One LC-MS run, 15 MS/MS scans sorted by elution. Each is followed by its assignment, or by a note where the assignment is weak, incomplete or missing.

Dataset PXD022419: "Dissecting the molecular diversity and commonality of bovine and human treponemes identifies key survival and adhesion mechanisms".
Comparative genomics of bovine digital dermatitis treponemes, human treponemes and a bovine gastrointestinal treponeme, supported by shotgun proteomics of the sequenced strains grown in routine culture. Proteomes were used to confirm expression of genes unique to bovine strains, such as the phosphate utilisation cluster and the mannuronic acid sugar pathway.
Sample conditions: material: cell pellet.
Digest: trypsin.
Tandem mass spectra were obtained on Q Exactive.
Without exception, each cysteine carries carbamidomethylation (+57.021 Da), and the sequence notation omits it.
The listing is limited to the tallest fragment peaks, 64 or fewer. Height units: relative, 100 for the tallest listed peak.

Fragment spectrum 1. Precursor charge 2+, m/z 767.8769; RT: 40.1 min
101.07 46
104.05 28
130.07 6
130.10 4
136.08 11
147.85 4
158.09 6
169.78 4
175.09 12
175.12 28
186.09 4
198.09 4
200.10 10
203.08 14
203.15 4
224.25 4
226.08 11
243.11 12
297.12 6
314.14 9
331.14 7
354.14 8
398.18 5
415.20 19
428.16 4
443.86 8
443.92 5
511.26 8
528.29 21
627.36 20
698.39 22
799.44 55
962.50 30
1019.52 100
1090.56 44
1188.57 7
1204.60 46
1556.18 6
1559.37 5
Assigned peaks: 175.12 y1, 415.20 y3, 528.29 y4, 627.36 y5, 698.39 y6, 799.44 y7, 962.50 y8, 1019.52 y9, 1090.56 y10, 1204.60 y11, 203.08 b2, 331.14 b3, 158.09 y1-NH3, 398.18 y3-NH3, 511.26 y4-NH3, 428.16 b4-NH3, 175.09 a2, 186.09 NA internal, 200.10 AQ internal, 243.11 QN internal, 314.14 AQN internal, 101.07 imm Q, 104.05 imm M, 136.08 imm Y
Interpretation: MAQNAGYTAVISH[Oxidation]R
Assignment confidence: moderate, 75%
Close rivals: other, very low, 25%

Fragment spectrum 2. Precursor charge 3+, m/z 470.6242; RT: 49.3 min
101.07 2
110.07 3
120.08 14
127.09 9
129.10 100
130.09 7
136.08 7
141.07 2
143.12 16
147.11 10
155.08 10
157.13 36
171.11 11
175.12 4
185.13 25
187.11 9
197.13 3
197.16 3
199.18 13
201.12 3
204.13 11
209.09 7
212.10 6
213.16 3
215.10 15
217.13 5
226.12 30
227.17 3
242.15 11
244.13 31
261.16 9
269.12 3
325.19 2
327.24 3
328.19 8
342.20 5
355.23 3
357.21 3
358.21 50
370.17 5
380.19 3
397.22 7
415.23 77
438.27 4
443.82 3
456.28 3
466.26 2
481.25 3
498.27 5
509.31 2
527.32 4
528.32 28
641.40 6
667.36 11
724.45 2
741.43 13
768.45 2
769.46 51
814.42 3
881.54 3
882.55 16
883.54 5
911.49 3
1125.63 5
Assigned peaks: 147.11 y1, 204.13 y2, 261.16 y3, 358.21 y4, 415.23 y5, 528.32 y6, 641.40 y7, 769.46 y9, 882.55 y10, 185.13 b2, 527.32 b5, 881.54 b9, 129.10 y1-H2O, 130.09 y1-NH3, 187.11 y2-NH3, 244.13 y3-NH3, 509.31 b5-H2O, 157.13 a2, 127.09 GP-CO internal, 143.12 AV-CO internal, 155.08 GP internal, 171.11 AV internal, 199.18 LI-CO internal, 212.10 GPG internal, 215.10 VD internal, 227.17 LI internal, 242.15 IGA internal, 269.12 GPGG internal, 325.19 IGPG internal, 355.23 IGAL internal, 357.21 DKI internal, 456.28 VDKI internal
Interpretation: IAVDKIGALIGPGGK at M+1
Assignment confidence: very high, 99%
Modified residues: none
Calculated monoisotopic mass: 1407.8449 Da
Stretches of unproven order: I1-A2, V3-K5, G7-A8

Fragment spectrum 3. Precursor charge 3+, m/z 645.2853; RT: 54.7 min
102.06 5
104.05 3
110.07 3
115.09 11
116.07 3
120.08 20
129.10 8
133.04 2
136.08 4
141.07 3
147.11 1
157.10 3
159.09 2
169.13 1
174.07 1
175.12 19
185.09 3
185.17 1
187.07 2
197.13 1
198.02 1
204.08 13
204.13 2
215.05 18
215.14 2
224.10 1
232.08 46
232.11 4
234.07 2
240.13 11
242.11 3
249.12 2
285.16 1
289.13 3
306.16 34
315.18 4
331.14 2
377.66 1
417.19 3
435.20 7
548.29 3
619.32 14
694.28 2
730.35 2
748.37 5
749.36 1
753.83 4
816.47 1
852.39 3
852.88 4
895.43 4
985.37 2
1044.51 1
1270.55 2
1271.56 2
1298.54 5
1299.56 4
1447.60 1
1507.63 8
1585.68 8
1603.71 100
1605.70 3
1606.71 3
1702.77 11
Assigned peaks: 175.12 y1, 306.16 y2, 435.20 y3, 548.29 y4, 619.32 y5, 748.37 y6, 895.43 y7, 753.83 y14²⁺, 1603.71 y15, 1702.77 y16, 232.08 b2, 331.14 b3, 289.13 y2-NH3, 417.19 y3-H2O, 730.35 y6-H2O, 1585.68 y15-H2O, 204.08 a2, 157.10 PS-CO internal, 169.13 VP-CO internal, 185.09 PS internal, 197.13 VP internal, 224.10 PSG-H2O internal, 242.11 PSG internal, 102.06 imm E, 104.05 imm M, 120.08 imm F, 133.04 imm C(cam)
Interpretation: ACVPSGASTGEFEALEMR, carrying a sodium ion in place of a proton (+21.982 Da) at an undetermined site
Assignment confidence: high, 90%

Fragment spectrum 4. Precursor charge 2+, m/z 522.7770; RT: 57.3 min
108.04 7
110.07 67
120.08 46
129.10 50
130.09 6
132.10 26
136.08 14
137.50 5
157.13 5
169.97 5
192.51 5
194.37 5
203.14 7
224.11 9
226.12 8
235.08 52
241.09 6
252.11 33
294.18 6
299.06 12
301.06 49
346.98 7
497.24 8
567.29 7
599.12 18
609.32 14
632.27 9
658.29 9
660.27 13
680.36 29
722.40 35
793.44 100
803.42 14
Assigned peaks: 132.10 y1, 203.14 y2, 722.40 y7, 793.44 y8, 252.11 b2, 658.29 b6, 235.08 b2-NH3, 224.11 a2, 110.07 imm H
Interpretation: NHAAEILAAL, carrying a sodium ion in place of a proton (+21.982 Da) at an undetermined site
Assignment confidence: high, 90%

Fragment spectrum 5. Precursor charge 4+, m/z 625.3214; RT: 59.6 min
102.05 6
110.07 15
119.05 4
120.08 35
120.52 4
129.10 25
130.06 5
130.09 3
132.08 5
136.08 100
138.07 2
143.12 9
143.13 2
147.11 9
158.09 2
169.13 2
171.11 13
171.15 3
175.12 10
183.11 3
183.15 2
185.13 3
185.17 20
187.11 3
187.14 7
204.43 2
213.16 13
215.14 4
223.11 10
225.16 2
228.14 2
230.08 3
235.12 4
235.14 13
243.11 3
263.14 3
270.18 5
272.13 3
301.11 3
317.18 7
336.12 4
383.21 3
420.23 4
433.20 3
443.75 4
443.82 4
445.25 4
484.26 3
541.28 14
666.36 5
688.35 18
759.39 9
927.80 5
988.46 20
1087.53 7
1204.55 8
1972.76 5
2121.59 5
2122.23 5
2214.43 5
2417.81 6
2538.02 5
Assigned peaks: 175.12 y1, 383.21 y3, 484.26 y4, 541.28 y5, 688.35 y6, 759.39 y7, 988.46 y9, 1087.53 y10, 213.16 b2, 158.09 y1-NH3, 185.17 a2, 185.13 LA internal, 230.08 ND internal, 235.14 VY-CO internal, 263.14 VY internal, 301.11 NDA internal, 336.12 YGD internal, 102.05 imm E, 110.07 imm H, 120.08 imm F, 136.08 imm Y
Interpretation: VLAKELASYGDVYVNDAFGTAHR at M+2
Assignment confidence: high, 90%
Modified residues: none
Calculated monoisotopic mass: 2495.2445 Da
Stretches of unproven order: V1-L2, A3-Y13, N15-D16, A21-H22

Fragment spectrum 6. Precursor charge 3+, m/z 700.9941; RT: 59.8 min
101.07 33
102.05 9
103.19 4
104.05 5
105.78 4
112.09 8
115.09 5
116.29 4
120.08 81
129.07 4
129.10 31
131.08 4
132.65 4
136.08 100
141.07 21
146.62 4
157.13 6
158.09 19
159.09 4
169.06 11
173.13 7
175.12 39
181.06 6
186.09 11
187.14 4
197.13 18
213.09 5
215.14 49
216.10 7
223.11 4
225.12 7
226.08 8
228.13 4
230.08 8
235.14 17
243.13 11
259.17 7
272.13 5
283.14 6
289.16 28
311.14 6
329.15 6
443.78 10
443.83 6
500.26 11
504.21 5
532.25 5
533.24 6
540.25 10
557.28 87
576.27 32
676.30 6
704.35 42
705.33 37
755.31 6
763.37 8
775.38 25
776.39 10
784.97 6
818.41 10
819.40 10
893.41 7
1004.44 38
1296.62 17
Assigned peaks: 175.12 y1, 500.26 y4, 557.28 y5, 704.35 y6, 775.38 y7, 1004.44 y9, 243.13 b2, 158.09 y1-NH3, 311.14 y2-NH3, 540.25 y5-NH3, 225.12 b2-H2O, 102.05 a1, 215.14 a2, 230.08 ND internal, 329.15 VND internal, 112.09 imm R-NH3, 120.08 imm F, 136.08 imm Y
Interpretation: ELASYGDVYVNDAFGTAH[Oxidation]R
Assignment confidence: low, 40%
Close rivals: other, low, 60%

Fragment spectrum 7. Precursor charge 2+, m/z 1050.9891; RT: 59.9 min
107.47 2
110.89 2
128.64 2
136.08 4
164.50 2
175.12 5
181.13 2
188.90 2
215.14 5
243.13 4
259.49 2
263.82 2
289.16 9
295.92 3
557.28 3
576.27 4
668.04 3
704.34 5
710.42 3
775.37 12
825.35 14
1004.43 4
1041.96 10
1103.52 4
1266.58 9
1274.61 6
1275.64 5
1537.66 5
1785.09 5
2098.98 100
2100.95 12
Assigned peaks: 175.12 y1, 557.28 y5, 704.34 y6, 775.37 y7, 1103.52 y10, 1266.58 y11, 243.13 b2, 215.14 a2, 2100.95 p, 136.08 imm Y
Interpretation: ELASYGDVYVNDAFGTAH[Oxidation]R
Assignment confidence: very low, 35%
Close rivals: other, moderate, 65%

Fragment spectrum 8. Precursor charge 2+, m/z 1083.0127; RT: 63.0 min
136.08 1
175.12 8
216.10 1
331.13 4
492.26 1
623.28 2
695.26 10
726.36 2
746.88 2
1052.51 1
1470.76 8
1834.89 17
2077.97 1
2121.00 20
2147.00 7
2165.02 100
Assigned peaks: 175.12 y1, 492.26 y4, 726.36 y6, 1470.76 y14, 1834.89 y18, 216.10 b2, 331.13 b3, 695.26 b7, 2165.02 p, 136.08 imm Y
Interpretation: TNDVAGDGTTTATVLAYSMVR with a sodium ion in place of a proton (+21.982 Da); the site is not settled
Assignment confidence: low, 40%
Close rivals: other, low, 60%

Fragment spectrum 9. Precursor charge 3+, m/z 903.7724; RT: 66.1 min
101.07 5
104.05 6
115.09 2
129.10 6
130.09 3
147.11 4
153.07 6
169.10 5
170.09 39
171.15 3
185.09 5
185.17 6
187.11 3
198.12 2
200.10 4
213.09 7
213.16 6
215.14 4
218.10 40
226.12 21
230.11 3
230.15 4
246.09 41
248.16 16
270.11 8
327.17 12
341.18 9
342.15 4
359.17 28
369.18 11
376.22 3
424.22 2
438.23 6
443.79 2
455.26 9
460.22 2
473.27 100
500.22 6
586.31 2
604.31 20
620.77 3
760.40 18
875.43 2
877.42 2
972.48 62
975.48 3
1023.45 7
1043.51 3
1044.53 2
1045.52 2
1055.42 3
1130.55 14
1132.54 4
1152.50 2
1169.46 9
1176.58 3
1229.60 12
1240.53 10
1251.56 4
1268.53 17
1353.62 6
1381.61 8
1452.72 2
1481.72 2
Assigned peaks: 147.11 y1, 248.16 y2, 376.22 y3, 473.27 y4, 604.31 y5, 760.40 y7, 875.43 y8, 972.48 y9, 1043.51 y10, 1130.55 y11, 1229.60 y12, 246.09 b2, 359.17 b3, 460.22 b4, 1055.42 b10, 1169.46 b12, 1268.53 b13, 1381.61 b14, 129.10 y1-H2O, 130.09 y1-NH3, 230.15 y2-H2O, 455.26 y4-H2O, 586.31 y5-H2O, 342.15 b3-NH3, 500.22 b5-NH3, 218.10 a2, 1240.53 a13, 1353.62 a14, 169.10 AP internal, 185.09 PD-CO internal, 185.17 VL-CO internal, 187.11 VS internal, 198.12 PQ-CO internal, 200.10 AQ internal, 213.09 PD internal, 213.16 VL internal, 215.14 IT internal, 226.12 PQ internal, 230.11 QT internal, 270.11 PDG internal, 327.17 PQT internal, 369.18 PDGV internal, 101.07 imm Q, 104.05 imm M
Interpretation: NMITGAAQMDGGVLVVSAPDGVMPQTK plus a sodium ion in place of a proton (+21.982 Da), site not determined
Assignment confidence: high, 90%

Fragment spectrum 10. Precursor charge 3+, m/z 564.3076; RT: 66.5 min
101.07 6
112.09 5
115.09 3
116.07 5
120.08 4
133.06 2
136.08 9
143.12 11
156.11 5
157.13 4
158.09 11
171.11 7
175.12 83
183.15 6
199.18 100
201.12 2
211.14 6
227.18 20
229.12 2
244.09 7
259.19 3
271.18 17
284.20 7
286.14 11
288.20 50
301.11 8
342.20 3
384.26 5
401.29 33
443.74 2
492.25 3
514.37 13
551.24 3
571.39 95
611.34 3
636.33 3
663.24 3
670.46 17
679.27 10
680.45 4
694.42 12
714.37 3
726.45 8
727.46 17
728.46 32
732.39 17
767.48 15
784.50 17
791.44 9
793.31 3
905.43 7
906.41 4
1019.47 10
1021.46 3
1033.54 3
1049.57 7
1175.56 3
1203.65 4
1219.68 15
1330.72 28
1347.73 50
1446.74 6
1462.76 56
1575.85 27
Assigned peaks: 175.12 y1, 288.20 y2, 401.29 y3, 514.37 y4, 571.39 y5, 670.46 y6, 784.50 y7, 227.18 b2, 342.20 b3, 1021.46 b10, 158.09 y1-NH3, 271.18 y2-NH3, 384.26 y3-NH3, 767.48 y7-NH3, 1033.54 y10-H2O, 1203.65 y12-H2O, 1446.74 y14-H2O, 199.18 a2, 143.12 GI-CO internal, 171.11 GI internal, 201.12 LD-CO internal, 229.12 LD internal, 244.09 DQ internal, 284.20 GLL internal, 301.11 DQG internal, 101.07 imm Q, 112.09 imm R-NH3
Interpretation: LLDQGIAGDNVGLLLR with an aluminium ion in place of three protons (+23.958 Da) (unlocalised)
Assignment confidence: high, 90%

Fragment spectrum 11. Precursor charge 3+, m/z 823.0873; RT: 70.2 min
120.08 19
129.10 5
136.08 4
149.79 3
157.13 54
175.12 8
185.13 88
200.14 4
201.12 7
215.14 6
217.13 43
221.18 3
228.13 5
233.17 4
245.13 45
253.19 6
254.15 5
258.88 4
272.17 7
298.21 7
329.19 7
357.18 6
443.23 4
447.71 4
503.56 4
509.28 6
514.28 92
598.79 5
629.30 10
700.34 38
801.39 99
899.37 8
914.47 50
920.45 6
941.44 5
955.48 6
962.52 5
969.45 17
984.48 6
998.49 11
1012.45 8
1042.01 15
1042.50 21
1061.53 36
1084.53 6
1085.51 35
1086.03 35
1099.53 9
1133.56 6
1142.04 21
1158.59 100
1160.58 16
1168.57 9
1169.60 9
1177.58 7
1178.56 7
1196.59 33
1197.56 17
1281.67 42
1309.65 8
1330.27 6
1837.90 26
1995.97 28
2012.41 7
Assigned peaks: 175.12 y1, 272.17 y2, 329.19 y3, 443.23 y4, 514.28 y5, 629.30 y6, 700.34 y7, 801.39 y8, 914.47 y9, 1061.53 y10, 1158.59 y11, 1837.90 y17, 1995.97 y19, 998.49 y19²⁺, 1042.01 y20²⁺, 1085.51 y21²⁺, 1142.04 y22²⁺, 1177.58 y23²⁺, 185.13 b2, 298.21 b3, 969.45 b10, 1196.59 b12, 1309.65 b13, 1133.56 y22-NH3²⁺, 1168.57 y23-H2O²⁺, 1178.56 b12-H2O, 157.13 a2, 1281.67 a13, 200.14 IN-CO internal, 201.12 LS internal, 215.14 IT internal, 217.13 PF-CO internal, 228.13 IN internal, 245.13 PF internal, 120.08 imm F
Interpretation: IALSSSASTEINLPFITADANGPR plus a sodium ion in place of a proton (+21.982 Da), site not determined
Assignment confidence: high, 90%

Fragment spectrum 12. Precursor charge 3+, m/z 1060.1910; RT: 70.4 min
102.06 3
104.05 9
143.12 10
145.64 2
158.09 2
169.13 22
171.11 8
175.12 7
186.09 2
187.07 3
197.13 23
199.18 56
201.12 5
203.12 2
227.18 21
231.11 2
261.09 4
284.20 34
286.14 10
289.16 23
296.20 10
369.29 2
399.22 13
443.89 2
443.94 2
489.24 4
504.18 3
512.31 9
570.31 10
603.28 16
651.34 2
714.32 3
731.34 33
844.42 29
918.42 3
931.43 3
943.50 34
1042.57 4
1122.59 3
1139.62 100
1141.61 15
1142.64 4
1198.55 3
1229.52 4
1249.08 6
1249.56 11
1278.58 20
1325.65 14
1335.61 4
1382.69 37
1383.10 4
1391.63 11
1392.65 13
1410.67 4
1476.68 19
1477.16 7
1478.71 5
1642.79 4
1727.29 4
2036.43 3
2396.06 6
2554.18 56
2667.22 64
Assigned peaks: 175.12 y1, 289.16 y3, 489.24 y5, 603.28 y6, 731.34 y7, 844.42 y8, 943.50 y9, 1042.57 y10, 1139.62 y11, 570.31 y11²⁺, 1382.69 y14, 2396.06 y23, 1198.55 y23²⁺, 1249.08 y24²⁺, 2554.18 y25, 2667.22 y26, 1391.63 y27²⁺, 1476.68 y29²⁺, 227.18 b2, 284.20 b3, 512.31 b5, 158.09 y1-NH3, 714.32 y7-NH3, 1122.59 y11-NH3, 199.18 a2, 143.12 IG-CO internal, 169.13 PV-CO internal, 171.11 IG internal, 186.09 NA internal, 187.07 GE internal, 197.13 PV internal, 203.12 VM-CO internal, 231.11 VM internal, 286.14 GID internal, 296.20 PVV internal, 399.22 IGID internal, 102.06 imm E, 104.05 imm M
Interpretation: IIGIDLGTTNSCVAVMEGGEPVVIQNAEGGR and a sodium ion in place of a proton (+21.982 Da), position not fixed by the fragments
Assignment confidence: high, 90%

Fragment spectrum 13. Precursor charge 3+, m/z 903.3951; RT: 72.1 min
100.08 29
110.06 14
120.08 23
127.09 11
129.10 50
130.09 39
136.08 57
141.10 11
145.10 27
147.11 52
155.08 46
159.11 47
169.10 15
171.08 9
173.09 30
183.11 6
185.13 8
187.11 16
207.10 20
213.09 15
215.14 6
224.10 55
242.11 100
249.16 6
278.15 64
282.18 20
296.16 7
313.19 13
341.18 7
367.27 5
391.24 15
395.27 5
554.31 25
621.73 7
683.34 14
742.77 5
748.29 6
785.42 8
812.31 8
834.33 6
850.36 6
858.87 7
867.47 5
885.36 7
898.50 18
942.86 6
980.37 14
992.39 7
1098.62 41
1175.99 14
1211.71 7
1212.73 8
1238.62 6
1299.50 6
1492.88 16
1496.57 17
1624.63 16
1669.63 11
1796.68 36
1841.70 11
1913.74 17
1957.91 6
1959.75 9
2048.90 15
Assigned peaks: 147.11 y1, 278.15 y2, 391.24 y3, 554.31 y4, 683.34 y5, 867.47 y7, 1238.62 y10, 858.87 y14²⁺, 2048.90 y18, 173.09 b2, 129.10 y1-H2O, 130.09 y1-NH3, 850.36 y14-NH3²⁺, 155.08 b2-H2O, 242.11 b3-H2O, 341.18 b4-H2O, 145.10 a2, 141.10 AP-CO internal, 159.11 SV-CO internal, 169.10 AP internal, 185.13 AL internal, 187.11 SV internal, 313.19 QAL internal, 120.08 imm F, 136.08 imm Y
Interpretation: ATSVGDEGGFAPDLDNEQALEYIMK plus a calcium ion in place of two protons (+37.947 Da), site not determined
Assignment confidence: low, 40%
Close rivals: other, low, 60%

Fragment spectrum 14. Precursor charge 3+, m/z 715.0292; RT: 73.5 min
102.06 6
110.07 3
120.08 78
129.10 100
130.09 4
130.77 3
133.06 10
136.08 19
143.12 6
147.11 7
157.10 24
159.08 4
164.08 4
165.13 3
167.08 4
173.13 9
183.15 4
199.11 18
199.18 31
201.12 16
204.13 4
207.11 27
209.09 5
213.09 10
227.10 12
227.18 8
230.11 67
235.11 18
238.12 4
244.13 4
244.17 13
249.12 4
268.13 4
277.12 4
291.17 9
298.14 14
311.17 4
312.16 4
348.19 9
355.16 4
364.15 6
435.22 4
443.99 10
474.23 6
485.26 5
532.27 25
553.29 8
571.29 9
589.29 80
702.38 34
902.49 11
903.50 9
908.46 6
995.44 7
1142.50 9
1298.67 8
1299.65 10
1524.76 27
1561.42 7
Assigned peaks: 147.11 y1, 204.13 y2, 291.17 y3, 348.19 y4, 435.22 y5, 532.27 y6, 589.29 y7, 702.38 y8, 902.49 y10, 1524.76 y16, 157.10 b2, 244.13 b3, 995.44 b10, 1142.50 b11, 130.09 y1-NH3, 571.29 y7-H2O, 129.10 a2, 173.13 SI-CO internal, 199.18 IL-CO internal, 201.12 SI internal, 207.11 SF-CO internal, 227.18 IL internal, 235.11 SF internal, 249.12 FE-CO internal, 277.12 FE internal, 102.06 imm E, 120.08 imm F
Interpretation: GVSFEVPEAGFVSILGPSGSGK plus a sodium ion in place of a proton (+21.982 Da), site not determined
Assignment confidence: high, 90%

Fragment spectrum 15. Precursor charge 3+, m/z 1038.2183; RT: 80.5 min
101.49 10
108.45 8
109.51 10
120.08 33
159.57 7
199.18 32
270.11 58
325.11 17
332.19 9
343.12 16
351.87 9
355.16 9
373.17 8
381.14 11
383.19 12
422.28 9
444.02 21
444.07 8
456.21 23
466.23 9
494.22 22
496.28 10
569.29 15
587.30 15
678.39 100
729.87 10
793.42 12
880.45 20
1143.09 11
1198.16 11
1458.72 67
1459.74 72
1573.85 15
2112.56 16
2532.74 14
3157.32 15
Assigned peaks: 678.39 y6, 793.42 y7, 880.45 y8, 1458.72 y14, 729.87 y14²⁺, 1143.09 y22²⁺, 587.30 b6, 569.29 b6-H2O, 199.18 a2, 270.11 PGD internal, 332.19 LFA internal, 383.19 PGDI internal, 496.28 PGDIL internal, 120.08 imm F
Interpretation: IIDGSTIQPGDILFALPSSGLHSN[Deamidated]GFSLVR
Assignment confidence: low, 60%
Close rivals: other, low, 40%